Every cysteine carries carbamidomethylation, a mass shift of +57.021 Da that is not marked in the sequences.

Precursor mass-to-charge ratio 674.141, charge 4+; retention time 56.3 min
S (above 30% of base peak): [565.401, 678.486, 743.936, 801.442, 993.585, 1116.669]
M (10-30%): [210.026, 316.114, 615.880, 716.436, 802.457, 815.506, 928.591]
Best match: KPLLIIAEDVDGEALSTLVVNSLRK
Match confidence: probable
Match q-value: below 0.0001 | Protein: Chaperonin GroEL (groEL, A0A9R0U687) | Organism: Amycolatopsis mediterranei
Fragment matches: y15++ 801.44 | y10 1116.67 | b6 678.49 | b9 993.59 | b5 565.40 | y14++ 743.94 | y7 815.51 | y6 716.44 | int. AED 316.11 | y8 928.59

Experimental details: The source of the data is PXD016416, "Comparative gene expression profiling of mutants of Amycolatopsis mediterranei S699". The sample analysed here came from Amycolatopsis mediterranei S699. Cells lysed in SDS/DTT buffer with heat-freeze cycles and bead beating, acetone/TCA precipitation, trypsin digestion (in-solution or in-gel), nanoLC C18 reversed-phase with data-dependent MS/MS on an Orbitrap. Experimental condition: material: cells. Protease used: trypsin. Instrument | Q Exactive.